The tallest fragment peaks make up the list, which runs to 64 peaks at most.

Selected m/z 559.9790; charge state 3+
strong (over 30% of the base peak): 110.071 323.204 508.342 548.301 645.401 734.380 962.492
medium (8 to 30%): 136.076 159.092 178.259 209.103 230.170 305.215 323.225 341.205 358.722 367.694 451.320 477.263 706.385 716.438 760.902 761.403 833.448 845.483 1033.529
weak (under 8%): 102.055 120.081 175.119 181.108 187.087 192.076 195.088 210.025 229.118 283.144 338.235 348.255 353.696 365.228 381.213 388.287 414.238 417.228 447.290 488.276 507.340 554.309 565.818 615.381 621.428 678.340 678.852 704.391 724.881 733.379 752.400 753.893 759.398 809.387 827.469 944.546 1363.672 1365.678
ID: [TMTpro]-GDAWVEAHGK[TMTpro]
Confidence in the match: 99%
Chemical formula: C63[13C]14H118N16[15N]4O21
Monoisotopic mass: 1676.9131 Da
Error: +1.2 ppm
Share of listed intensity explained: 72%
Backbone bonds with an ion: 8 of 9
Source protein: Stress-70 protein, mitochondrial (Hspa9, P38647)
Residues: 150-159
Precursor neutral mass: 1676.915 Da
Peptide ends: one end was not made by the enzyme
Residues the ladder does not order: G1-D2
Peak annotations: 102.055 E immonium | 110.071 H immonium | 159.092 W immonium | 181.108 internal-AH-CO | 195.088 internal-HG | 209.103 internal-AH | 229.118 internal-VE | 305.215 whole tag | 323.204 y3++ | 358.722 y4++ | 414.238 y5-H2O++ | 451.320 y1+ | 477.263 b2+ | 508.342 y2+ | 548.301 b3+ | 554.309 precursor-NH3+++ | 565.818 y7++ | 645.401 y3+ | 706.385 a4+ | 716.438 y4+ | 734.380 b4+ | 827.469 y5-H2O+ | 833.448 b5+ | 845.483 y5+ | 944.546 y6+ | 962.492 b6+ | 1033.529 b7+

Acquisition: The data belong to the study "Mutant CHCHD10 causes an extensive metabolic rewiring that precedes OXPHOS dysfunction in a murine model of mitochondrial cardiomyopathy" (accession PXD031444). The sample originates from Mus musculus. Recorded for this sample: material: heart. Proteins were subjected to digestion with trypsin. Tandem mass spectra were obtained on Orbitrap Fusion Lumos by means of HCD fragmentation.